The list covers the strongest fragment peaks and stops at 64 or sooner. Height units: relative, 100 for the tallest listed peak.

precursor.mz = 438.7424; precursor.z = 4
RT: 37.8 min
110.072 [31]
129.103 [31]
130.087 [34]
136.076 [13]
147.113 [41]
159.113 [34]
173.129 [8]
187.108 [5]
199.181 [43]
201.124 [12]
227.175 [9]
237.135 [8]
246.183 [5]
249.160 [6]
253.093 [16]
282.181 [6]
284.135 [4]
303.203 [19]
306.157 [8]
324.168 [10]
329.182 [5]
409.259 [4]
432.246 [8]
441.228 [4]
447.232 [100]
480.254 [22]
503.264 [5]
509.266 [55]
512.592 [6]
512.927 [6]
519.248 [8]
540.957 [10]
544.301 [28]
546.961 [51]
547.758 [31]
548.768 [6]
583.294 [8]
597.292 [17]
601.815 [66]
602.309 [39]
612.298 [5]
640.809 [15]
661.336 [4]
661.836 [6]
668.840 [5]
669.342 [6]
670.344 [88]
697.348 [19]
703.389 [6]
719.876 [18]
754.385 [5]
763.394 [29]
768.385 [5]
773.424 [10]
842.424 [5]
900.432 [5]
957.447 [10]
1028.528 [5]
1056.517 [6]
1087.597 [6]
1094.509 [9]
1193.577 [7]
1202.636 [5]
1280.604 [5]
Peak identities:
mz,ion
147.113,y1+ +K
246.183,y2+ +V
303.203,y3+ +G
432.246,y4+ +E
773.424,y7+ +PML
1087.597,y10+ +SAR
544.301,y10++
601.815,y11++ +D
670.344,y12++ +H
447.232,y12+++
719.876,y13++ +V
480.254,y13+++
763.394,y14++ +S
509.266,y14+++
546.961,y15+++ +L
227.175,b2+ +IL
129.103,y1-H2O+
130.087,y1-NH3+
661.336,y12-H2O++
661.836,y12-NH3++
754.385,y14-H2O++
199.181,a2+
159.113,int SV-CO
173.129,int LS-CO
187.108,int SV
201.124,int LS
237.135,int VH
253.093,int HD
306.157,int SVH-H2O
324.168,int SVH
110.072,imm. H
Potential peptides:
  ILSVHDSARPMLEGVK (0.99)
Mods: none; Calculated mass: 1750.9400 Da; Intensity explained: 73%; Bond coverage: 11 of 15; From protein: Dual specificity protein phosphatase 22 (DUSP22, Q9NRW4); Position in protein: 34-49; Measured neutral mass: 1750.940 Da; Order not fixed by the main ion series: S7-R9, P10-L12

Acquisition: The biological material was derived from Homo sapiens. Fragmentation: HCD.